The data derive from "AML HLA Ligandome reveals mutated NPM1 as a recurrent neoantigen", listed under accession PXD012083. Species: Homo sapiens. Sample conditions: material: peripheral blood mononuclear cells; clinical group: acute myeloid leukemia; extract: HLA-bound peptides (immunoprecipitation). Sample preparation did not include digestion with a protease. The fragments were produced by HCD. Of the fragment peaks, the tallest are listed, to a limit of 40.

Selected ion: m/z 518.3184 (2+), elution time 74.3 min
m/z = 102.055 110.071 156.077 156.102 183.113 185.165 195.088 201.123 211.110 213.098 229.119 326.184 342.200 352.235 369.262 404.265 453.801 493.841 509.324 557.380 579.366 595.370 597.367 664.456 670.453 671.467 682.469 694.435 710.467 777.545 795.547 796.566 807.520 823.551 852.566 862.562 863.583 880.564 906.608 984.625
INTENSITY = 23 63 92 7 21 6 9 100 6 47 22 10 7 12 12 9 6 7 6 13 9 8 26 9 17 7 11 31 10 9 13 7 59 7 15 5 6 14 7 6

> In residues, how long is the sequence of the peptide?
A total of 9 residues.

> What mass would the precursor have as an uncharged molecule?
The m/z less the proton mass (1.00728), all multiplied by 2, is 1034.622 Da.

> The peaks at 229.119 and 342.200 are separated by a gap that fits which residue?
With a residue mass of 113.084, leucine or isoleucine (L/I) matches the gap of 113.081.

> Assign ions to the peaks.
a(2) at 201.123, y(1) at 156.077, imm H at 110.071, y(7) at 807.520, y(2) at 213.098, y(6) at 694.435, b(5) at 597.367, a(1) at 102.055, b(2) at 229.119, a(8) at 852.566, b(8) at 880.564, a(7) at 795.547, internal IVR at 369.262, b(6) at 710.467, y(3) at 326.184, y(7)++ at 404.265, b(5)-H2O at 579.366, y(2)-H2O at 195.088, y(5) at 595.370, b(7) at 823.551, b(3) at 342.200, parent-H2O++ at 509.324, b(2)-H2O at 211.110, y(8)++ at 453.801, b(8)-H2O at 862.562

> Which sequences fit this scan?
EVIVRIIGH
Est. probability: 99%
Other candidates: none

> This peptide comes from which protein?
Insulin-like growth factor 2 mRNA-binding protein 2 (IGF2BP2, Q9Y6M1), residues 556 to 564.

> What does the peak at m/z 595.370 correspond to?
That's y(5) at m/z 595.370, in other words the last 5 residues (RIIGH), charge 1+.